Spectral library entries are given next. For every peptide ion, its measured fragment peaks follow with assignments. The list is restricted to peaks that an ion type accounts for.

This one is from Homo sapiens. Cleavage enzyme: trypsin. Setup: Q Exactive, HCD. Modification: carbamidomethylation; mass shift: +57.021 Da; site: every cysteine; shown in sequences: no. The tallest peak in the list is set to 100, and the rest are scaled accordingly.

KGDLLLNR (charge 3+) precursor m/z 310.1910
112.087	4	imm R-NH3
158.093	9	y(1)-NH3
168.113	4	b(2)-H2O
169.097	2	b(2)-NH3
175.119	47	y(1)
186.124	4	b(2)
199.108	2	b(4)-NH3++
201.627	2	y(3)++
228.134	5	int LN
272.136	27	y(2)-NH3
283.141	15	b(3)-H2O
284.122	9	b(3)-NH3
286.141	4	int GDL
289.162	51	y(2)
301.151	31	b(3)
369.213	7	b(7)-NH3++
385.220	10	y(3)-NH3
386.241	25	a(4)
396.226	10	b(4)-H2O
397.211	4	b(4)-NH3
402.247	100	y(3)
414.235	45	b(4)
499.325	9	a(5)
509.309	2	b(5)-H2O
515.330	5	y(4)
527.319	7	b(5)
Conf.: secure, 99%

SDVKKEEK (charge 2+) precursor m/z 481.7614
129.102	100	y(1)-H2O
130.086	19	y(1)-NH3
147.113	20	y(1)
175.071	13	a(2)
203.066	23	b(2)
228.170	10	int VK
257.196	2	int KK
258.144	21	y(2)-H2O
276.156	18	y(2)
302.134	2	b(3)
331.198	6	y(5)++
371.727	12	y(6)-H2O++
380.732	46	y(6)++
387.187	9	y(3)-H2O
405.197	11	y(3)
412.216	2	b(4)-H2O
429.242	2	y(7)-H2O++
438.245	7	y(7)++
472.757	15	prec-H2O++
473.247	8	prec-NH3++
485.308	2	int VKKE
515.282	13	y(4)-H2O
533.292	32	y(4)
540.312	2	b(5)-H2O
558.325	4	b(5)
643.376	10	y(5)-H2O
661.387	31	y(5)
669.351	3	b(6)-H2O
687.364	9	b(6)
760.463	11	y(6)
816.408	7	b(7)
Conf.: secure, 99%

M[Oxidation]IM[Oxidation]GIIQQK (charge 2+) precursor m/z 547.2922
101.071	17	imm Q
129.103	29	y(1)-H2O
130.086	18	y(1)-NH3
147.112	22	y(1)
233.132	100	a(2)
257.160	22	y(2)-H2O
258.145	24	y(2)-NH3
261.126	8	b(2)
275.170	17	y(2)
318.148	8	int IM[Oxidation]G
344.163	17	b(3)-CH4SO
385.220	18	y(3)-H2O
386.202	32	y(3)-NH3
403.230	5	y(3)
431.235	6	int IM[Oxidation]GI
515.288	6	prec-CH4SO++
516.314	22	y(4)
578.264	7	b(5)
686.421	36	y(6)
769.457	30	y(7)-CH4SO
833.453	36	y(7)
Conf.: secure, 99%

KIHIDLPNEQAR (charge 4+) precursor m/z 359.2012
102.056	15	imm E
110.072	16	imm H
112.087	6	imm R-NH3
158.093	37	y(1)-NH3
175.119	100	y(1)
179.098	5	y(3)-NH3++
229.130	4	y(2)-NH3
246.153	53	y(2)
295.669	20	b(5)-NH3++
304.182	23	b(5)++
323.136	11	int PNE-H2O
341.145	6	int PNE
357.187	24	y(3)-NH3
362.218	5	b(3)-NH3
366.177	12	int HID
374.215	27	y(3)
379.246	8	b(3)
409.251	10	b(7)++
466.272	4	b(8)++
479.262	11	int IHID
485.245	9	y(4)-H2O
492.331	5	b(4)
503.259	11	y(4)
590.332	11	b(5)-NH3
607.357	30	b(5)
692.450	5	a(6)
703.414	5	b(6)-NH3
720.442	16	b(6)
Conf.: secure, 99%